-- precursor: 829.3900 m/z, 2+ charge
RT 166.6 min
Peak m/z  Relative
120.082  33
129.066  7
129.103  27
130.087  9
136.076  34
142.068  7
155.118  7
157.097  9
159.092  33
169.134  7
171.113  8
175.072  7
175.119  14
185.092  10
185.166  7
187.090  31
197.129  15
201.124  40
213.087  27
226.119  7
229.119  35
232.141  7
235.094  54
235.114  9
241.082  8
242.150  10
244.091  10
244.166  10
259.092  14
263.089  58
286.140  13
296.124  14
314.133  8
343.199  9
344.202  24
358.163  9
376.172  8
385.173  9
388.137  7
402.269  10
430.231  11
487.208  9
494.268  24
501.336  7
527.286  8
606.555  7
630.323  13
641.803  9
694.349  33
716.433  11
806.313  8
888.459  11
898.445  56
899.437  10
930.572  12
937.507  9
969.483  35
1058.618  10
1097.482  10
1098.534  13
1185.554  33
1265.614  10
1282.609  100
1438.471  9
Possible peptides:
1) MMLPSEAGFAEYVGR [firm, 99%]
Mods: none | Explained intensity: 54% | From protein: Thiosulfate sulfurtransferase (TST, Q16762) | Position in protein: 73-87 | Organism: Homo sapiens | Measured neutral mass: 1656.765 Da | Order not fixed by the main ion series: G8-F9, A10-E11, Y12-V13
Fragment annotation: 1282.609 y12; 263.089 b2; 898.445 y8; 235.094 a2; 969.483 y9; 136.076 imm. Y; 1185.554 y11; 694.349 y6; 120.082 imm. F; 129.103 int VG-CO; 494.268 y4; 175.119 y1; 296.124 int PSE-H2O; 1098.534 y10; 185.092 int PS; 641.803 y12++; 157.097 int VG; 385.173 int PSEA; 358.163 b3-H2O; 376.172 b3; 314.133 int PSE; 129.066 int AG; 232.141 y2

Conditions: Source species: Homo sapiens. Sample conditions: material: colon mucosa biopsy (sigmoid); clinical group: ulcerative colitis (non-inflamed tissue); method: nanoLC C18, Q Exactive Plus, positive DDA, label-free. Frag. method: HCD.